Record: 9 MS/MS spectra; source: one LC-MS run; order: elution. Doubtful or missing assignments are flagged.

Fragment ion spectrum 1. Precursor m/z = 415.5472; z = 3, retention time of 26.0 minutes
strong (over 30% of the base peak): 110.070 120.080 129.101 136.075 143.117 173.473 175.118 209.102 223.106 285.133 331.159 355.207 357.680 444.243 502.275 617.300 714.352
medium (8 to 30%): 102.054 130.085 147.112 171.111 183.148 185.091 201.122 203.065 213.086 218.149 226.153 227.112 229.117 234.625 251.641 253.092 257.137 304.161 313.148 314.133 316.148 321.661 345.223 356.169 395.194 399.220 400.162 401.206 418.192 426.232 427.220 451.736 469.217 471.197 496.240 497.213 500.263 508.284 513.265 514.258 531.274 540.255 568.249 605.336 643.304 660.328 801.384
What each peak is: 129.101 y1-18, 110.070 imm H, 714.352 y6, 617.300 y5, 357.680 y6^2+, 444.243 b4, 355.207 y3, 502.275 y4, 331.159 b3, 120.080 imm F, 285.133 internal FH, 209.102 internal HA, 400.162 internal DFH, 314.133 b3-17, 201.122 y2-17, 497.213 internal PDFH, 213.086 internal PD, 568.249 internal PDFHA, 218.149 y2, 531.274 b5, 147.112 y1, 513.265 b5-18, 801.384 y7, 251.641 y4^2+, 130.085 y1-17, 313.148 b3-18, 356.169 internal FHA, 316.148 internal SDL, 257.137 b5-18^2+, 203.065 internal SD, 185.091 internal SP, 427.220 b4-17, 426.232 b4-18, 471.197 internal DFHA, 229.117 internal DL
Likeliest peptide: KSDLSPDFHAK [almost certain]

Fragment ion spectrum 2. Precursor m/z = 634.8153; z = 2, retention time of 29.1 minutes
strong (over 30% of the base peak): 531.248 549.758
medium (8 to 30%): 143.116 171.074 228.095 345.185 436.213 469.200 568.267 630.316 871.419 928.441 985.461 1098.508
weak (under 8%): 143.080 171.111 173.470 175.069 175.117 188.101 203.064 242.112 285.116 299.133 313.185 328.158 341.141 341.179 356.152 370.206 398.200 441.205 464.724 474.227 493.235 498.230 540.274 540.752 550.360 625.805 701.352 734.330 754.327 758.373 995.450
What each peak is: 549.758 y12^2+, 531.248 y5, 630.316 y6, 871.419 y9, 1098.508 y12, 345.185 y3, 436.213 y9^2+, 469.200 internal P(ox)GGP(ox)GA, 228.095 internal P(ox)GG, 985.461 y11, 143.116 a2, 928.441 y10, 568.267 b7, 171.074 internal P(ox)G, 758.373 y8, 464.724 y10^2+, 701.352 y7, 370.206 a5, 398.200 b5, 540.274 a7, 143.080 internal P(ox)G-28, 474.227 y4, 328.158 y3-17, 540.752 y12-18^2+, 171.111 b2, 313.185 a4, 285.116 internal GGP(ox)G, 299.133 internal GP(ox)GA, 341.179 b4, 175.117 y1, 242.112 internal P(ox)GA, 493.235 y11^2+, 341.141 internal P(ox)GGP(ox), 625.805 precursor-18^2+
Likeliest peptide: GLP(ox)GGP(ox)GAVGEP(ox)GR [more likely than not]

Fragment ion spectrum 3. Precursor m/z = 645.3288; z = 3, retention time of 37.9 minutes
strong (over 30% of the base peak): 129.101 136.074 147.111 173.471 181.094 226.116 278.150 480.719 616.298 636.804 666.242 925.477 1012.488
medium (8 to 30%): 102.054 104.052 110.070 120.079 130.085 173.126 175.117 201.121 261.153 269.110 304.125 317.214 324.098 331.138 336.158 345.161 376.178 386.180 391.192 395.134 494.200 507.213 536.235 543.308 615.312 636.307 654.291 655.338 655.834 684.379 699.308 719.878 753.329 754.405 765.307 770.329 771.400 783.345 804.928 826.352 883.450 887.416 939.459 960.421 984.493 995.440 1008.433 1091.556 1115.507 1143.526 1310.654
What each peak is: 136.074 imm Y, 129.101 y1-18, 147.111 y1, 925.477 y9, 130.085 y1-17, 543.308 y5, 386.180 internal KPC(cam), 324.098 b2, 655.834 y12^2+, 719.878 y13^2+, 804.928 y15^2+, 1143.526 b10-18, 395.134 b3, 1310.654 y12, 317.214 y3, 102.054 imm E, 331.138 internal C(cam)AV, 494.200 b4
Likeliest peptide: YC(cam)AVKPC(cam)KPGEVPEGLK with an M+2 precursor [highly likely]

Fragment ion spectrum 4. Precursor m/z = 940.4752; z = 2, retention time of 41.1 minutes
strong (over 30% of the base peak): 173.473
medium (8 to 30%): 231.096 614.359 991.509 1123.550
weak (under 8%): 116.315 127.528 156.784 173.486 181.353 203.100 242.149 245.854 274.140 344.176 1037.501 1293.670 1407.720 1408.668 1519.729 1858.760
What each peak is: 231.096 b2, 1123.550 y11, 1407.720 y14, 1293.670 y13, 344.176 b3, 274.140 internal TAT, 203.100 a2
Likeliest peptide: TEIQNGLSNSTQSTATVK with an M+1 precursor [highly likely]; else TEIQN(deam)GLSNSTQSTATVK [less likely]
The extra dalton could be deamidation or an isotope peak.

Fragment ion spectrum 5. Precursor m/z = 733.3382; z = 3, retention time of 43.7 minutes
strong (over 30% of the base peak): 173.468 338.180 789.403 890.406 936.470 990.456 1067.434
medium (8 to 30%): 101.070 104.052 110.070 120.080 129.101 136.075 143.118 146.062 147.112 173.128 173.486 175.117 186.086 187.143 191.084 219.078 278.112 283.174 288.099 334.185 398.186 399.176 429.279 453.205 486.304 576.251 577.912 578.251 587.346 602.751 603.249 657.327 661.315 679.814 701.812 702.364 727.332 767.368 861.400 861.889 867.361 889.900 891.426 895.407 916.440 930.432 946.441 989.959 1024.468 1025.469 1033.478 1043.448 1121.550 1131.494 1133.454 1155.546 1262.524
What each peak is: 789.403 y8, 990.456 y20^2+ iso1, 936.470 y9, 890.406 y18^2+ iso1, 110.070 imm H, 120.080 imm F, 129.101 y1-18, 889.900 y18^2+, 191.084 a2, 288.099 b3-18, 587.346 y6, 104.052 imm M, 1033.478 y21^2+, 219.078 b2, 989.959 y20^2+, 429.279 y4, 278.112 a3, 147.112 y1, 283.174 internal PGK, 1133.454 b12, 946.441 y19^2+, 486.304 y5, 101.070 imm Q, 1121.550 y11, 1024.468 y21-18^2+
Likeliest peptide: MSSIGGHSGDFGQFSDTGPGKK with an M+1 precursor [almost certain]

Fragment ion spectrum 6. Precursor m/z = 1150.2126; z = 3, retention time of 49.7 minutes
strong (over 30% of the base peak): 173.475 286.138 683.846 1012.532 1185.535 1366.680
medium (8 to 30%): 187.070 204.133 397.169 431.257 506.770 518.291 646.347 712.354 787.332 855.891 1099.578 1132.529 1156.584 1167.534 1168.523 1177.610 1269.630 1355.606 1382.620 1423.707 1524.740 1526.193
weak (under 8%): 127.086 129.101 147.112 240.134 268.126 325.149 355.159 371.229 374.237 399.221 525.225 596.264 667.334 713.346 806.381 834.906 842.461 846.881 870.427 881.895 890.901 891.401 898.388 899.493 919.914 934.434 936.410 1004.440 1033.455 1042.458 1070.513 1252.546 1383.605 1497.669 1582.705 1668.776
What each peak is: 683.846 y16^2+, 1012.532 y12, 1185.535 b12, 1366.680 y16, 286.138 b3, 646.347 y8, 712.354 y17^2+, 518.291 y6, 1269.630 y15, 204.133 y2, 1423.707 y17, 1132.529 y27^2+, 1167.534 b12-18, 187.070 b2, 1168.523 b12-17, 431.257 y5, 506.770 y12^2+, 1524.740 y18, 1382.620 y32^2+, 1156.584 y14, 397.169 internal P(ox)GPE, 1355.606 b14, 842.461 y10, 891.401 b19^2+ iso1, 1070.513 b11, 129.101 y1-18, 899.493 y11, 374.237 y4, 268.126 b3-18, 399.221 b4, 147.112 y1, 890.901 b19^2+, 834.906 y20^2+, 1004.440 b22-18^2+, 355.159 internal PEGA, 325.149 internal GPP(ox)G, 881.895 b19-18^2+, 1033.455 b23-17^2+, 525.225 internal P(ox)GPEGA, 667.334 b7-18, 870.427 y21^2+
Likeliest peptide: EGVIGTQGDRGDP(ox)GPEGAAGSTGPP(ox)GSP(ox)GPVGASGGIGK [more likely than not]

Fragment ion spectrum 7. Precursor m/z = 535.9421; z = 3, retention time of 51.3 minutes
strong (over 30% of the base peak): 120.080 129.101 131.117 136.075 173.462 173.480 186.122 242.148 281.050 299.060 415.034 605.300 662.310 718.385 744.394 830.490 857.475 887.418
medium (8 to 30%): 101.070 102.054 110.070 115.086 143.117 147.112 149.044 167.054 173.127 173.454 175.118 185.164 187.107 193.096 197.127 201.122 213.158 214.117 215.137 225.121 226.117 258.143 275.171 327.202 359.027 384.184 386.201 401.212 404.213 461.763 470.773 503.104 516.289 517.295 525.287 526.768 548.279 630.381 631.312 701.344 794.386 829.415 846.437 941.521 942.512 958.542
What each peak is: 605.300 y5, 662.310 b6, 120.080 imm F, 718.385 y6, 136.075 imm Y, 887.418 b8, 175.118 y1, 401.212 y3, 384.184 y3-17, 548.279 y4, 829.415 y7-17, 101.070 imm Q, 846.437 y7, 102.054 imm E
Likeliest peptide: KPSAYDPQLGFPER with an M+1 precursor [almost certain]

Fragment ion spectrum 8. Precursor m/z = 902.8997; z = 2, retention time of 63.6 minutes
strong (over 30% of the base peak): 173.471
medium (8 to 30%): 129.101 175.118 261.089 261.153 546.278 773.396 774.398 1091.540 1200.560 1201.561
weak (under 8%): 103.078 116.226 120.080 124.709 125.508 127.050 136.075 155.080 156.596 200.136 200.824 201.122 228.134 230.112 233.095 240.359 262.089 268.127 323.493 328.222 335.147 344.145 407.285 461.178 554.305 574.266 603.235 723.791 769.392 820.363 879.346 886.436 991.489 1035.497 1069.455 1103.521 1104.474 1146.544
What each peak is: 1201.561 y10 iso1, 261.089 b2, 1200.560 y10, 175.118 y1, 774.398 y6 iso1, 773.396 y6, 233.095 a2, 335.147 y2
Likeliest peptide: MELDDPNSEPELVC(cam)R with an M+1 precursor [highly likely]

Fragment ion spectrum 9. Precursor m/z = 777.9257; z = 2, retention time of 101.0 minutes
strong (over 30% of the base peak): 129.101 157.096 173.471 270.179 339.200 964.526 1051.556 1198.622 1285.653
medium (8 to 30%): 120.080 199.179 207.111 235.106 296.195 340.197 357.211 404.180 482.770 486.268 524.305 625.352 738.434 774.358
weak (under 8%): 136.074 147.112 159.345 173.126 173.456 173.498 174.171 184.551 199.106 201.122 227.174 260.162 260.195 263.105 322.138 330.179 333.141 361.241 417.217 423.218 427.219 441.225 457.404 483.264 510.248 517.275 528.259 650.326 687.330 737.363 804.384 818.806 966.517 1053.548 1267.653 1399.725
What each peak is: 964.526 y8, 339.200 b3-18, 1051.556 y9, 1285.653 y11, 157.096 b1, 270.179 b2, 129.101 a1, 1198.622 y10, 357.211 b3, 625.352 y5, 486.268 b4-18, 482.770 y8^2+, 524.305 y4, 207.111 internal SF-28, 120.080 imm F, 738.434 y6, 235.106 internal SF, 147.112 y1, 1267.653 y11-18, 322.138 internal SFS, 361.241 y3, 201.122 internal IS, 136.074 imm Y, 173.126 internal IS-28, 517.275 y9-18^2+, 427.219 internal SPEL, 260.195 y2
Likeliest peptide: (carb)-LISFSPELTYTIK [highly likely]

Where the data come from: This sample is of Labeo rohita origin. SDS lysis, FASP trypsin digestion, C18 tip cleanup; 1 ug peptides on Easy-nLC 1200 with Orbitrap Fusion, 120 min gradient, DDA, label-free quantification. Recorded for this sample: material: intestine tissue; treatment: vehicle (PBS injection); time: 48 hours post infection. Cleavage enzyme: trypsin. MS2 spectra: HCD, acquired on Orbitrap Fusion.